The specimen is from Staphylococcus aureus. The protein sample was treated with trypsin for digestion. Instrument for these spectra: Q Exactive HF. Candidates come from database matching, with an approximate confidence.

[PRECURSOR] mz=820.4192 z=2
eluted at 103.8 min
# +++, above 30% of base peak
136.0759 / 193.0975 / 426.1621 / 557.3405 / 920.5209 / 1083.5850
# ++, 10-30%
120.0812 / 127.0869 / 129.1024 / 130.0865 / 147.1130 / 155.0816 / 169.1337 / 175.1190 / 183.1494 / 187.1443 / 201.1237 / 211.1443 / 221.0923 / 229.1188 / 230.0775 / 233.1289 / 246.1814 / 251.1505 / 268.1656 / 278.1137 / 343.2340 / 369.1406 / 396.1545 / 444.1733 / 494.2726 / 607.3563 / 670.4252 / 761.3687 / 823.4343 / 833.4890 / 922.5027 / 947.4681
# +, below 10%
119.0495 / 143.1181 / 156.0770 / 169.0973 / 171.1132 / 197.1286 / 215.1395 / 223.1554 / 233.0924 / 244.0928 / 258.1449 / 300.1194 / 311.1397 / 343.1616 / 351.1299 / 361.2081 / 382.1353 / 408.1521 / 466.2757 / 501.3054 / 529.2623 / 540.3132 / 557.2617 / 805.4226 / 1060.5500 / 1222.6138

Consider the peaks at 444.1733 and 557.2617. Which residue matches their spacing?
The spacing comes out at 113.0884. That corresponds to leucine or isoleucine (L/I), residue mass 113.0841.

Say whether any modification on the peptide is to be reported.
Yes, it has cyclisation to pyroglutamate on the N-terminus.

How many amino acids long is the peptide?
A total of 15 residues.

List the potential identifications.
(-17.03)-QSTSGIYSYLPLATR, very strong

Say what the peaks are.
136.0759: immonium Y
175.1190: y1
300.1194: b3
369.1406: b4-H2O
426.1621: b5-H2O
444.1733: b5
529.2623: a6
540.3132: y5-NH3
557.2617: b6
557.3405: y5
670.4252: y6
833.4890: y7
920.5209: y8
1083.5850: y9
Looks chimeric with: SGLVHISEVADNYVENVEEHLSVGDEVDVK/4 at m/z 821.15, with y1 147.1130, y2 246.1814, b3 258.1449, y3 361.2081, b5 494.2726, b6 607.3563, y7 761.3687, b8 823.4343, b9 922.5027, y9 947.4681, y10 1060.5500, b12 1222.6138